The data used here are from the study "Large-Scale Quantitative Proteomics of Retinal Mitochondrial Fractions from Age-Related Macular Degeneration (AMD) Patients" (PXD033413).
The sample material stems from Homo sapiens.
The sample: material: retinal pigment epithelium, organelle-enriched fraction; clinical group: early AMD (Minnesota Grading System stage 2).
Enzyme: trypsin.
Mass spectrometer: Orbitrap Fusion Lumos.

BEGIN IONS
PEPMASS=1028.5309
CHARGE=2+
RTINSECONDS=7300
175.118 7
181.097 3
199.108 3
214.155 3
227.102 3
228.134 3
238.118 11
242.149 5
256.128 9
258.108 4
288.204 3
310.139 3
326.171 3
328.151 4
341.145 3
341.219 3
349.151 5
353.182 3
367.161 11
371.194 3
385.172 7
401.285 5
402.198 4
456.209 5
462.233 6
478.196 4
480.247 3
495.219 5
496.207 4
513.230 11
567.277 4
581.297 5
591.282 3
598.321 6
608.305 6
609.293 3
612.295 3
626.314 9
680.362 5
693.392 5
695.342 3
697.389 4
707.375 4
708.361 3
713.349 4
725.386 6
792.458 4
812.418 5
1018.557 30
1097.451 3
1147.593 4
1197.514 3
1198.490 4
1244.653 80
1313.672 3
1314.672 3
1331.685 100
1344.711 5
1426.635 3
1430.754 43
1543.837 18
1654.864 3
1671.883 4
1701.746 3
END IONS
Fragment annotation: y11 = 1331.685, y10 = 1244.653, y12 = 1430.754, y8 = 1018.557, y13 = 1543.837, b5 = 513.230, b4-H2O = 367.161, b3-H2O = 238.118, b6 = 626.314, b3 = 256.128, b4 = 385.172, y1 = 175.118, b6-H2O = 608.305, b7 = 725.386, a6 = 598.321, internal PTEQ = 456.209, b5-H2O = 495.219, b8 = 812.418, y5 = 693.392, y3 = 401.285, internal QL = 242.149, y6 = 792.458, y14 = 1671.883, b7-H2O = 707.375, y9 = 1147.593, b5-NH3 = 496.207, internal EQ = 258.108, a7 = 697.389, internal PTE = 328.151, y2 = 288.204, internal PT-H2O = 181.097, internal EQL = 371.194, b6-NH3 = 609.293, internal PT = 199.108, internal QLV = 341.219, a3 = 228.134, internal PE = 227.102, internal PTE-H2O = 310.139, y14-NH3 = 1654.864, internal QL-CO = 214.155, internal PEV = 326.171, y11-NH3 = 1314.672, y11-H2O = 1313.672, b7-NH3 = 708.361, internal EQL-H2O = 353.182
ID: GPTEQLVSPEPEVYEILR
Reliability: 99%
PTMs: none
Explained intensity: 87%
Backbone bonds with an ion: 13 of 17
Protein match: Protein phosphatase 1B (PPM1B, O75688)
Precursor neutral mass: 2055.047 Da